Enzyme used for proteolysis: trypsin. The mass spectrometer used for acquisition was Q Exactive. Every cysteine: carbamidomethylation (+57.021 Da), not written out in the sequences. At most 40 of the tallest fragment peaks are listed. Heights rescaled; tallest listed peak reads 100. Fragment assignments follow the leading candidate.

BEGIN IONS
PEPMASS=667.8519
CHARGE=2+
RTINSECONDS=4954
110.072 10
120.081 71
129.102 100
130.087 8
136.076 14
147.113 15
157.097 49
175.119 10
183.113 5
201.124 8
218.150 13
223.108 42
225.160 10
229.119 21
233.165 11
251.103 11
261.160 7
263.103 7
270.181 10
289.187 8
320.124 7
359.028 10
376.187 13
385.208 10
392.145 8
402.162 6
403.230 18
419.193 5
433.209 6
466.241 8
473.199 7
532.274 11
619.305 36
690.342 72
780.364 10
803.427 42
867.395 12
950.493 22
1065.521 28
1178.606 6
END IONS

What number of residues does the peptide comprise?
It has 13 residues.

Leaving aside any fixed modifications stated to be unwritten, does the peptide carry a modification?
No modification to report.

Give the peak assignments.
147.11 (y1 +K) | 218.15 (y2 +A) | 289.19 (y3 +A) | 403.23 (y4 +N) | 619.31 (y6 +SE) | 690.34 (y7 +A) | 950.49 (y9 +FL) | 1065.52 (y10 +D) | 1178.61 (y11 +L) | 157.10 (b2 +GV) | 270.18 (b3 +L) | 385.21 (b4 +D) | 532.27 (b5 +F) | 803.43 (b8 +LAS) | 130.09 (y1-NH3) | 201.12 (y2-NH3) | 129.10 (a2) | 229.12 (int LD) | 233.17 (int FL-CO) | 261.16 (int FL) | 263.10 (int DF) | 376.19 (int LDF) | 402.16 (int ASEN) | 120.08 (imm. F)

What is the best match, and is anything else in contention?
GVLDFLASENAAK (confident, 99%)

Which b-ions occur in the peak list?
b2, b3, b4, b5 and b8.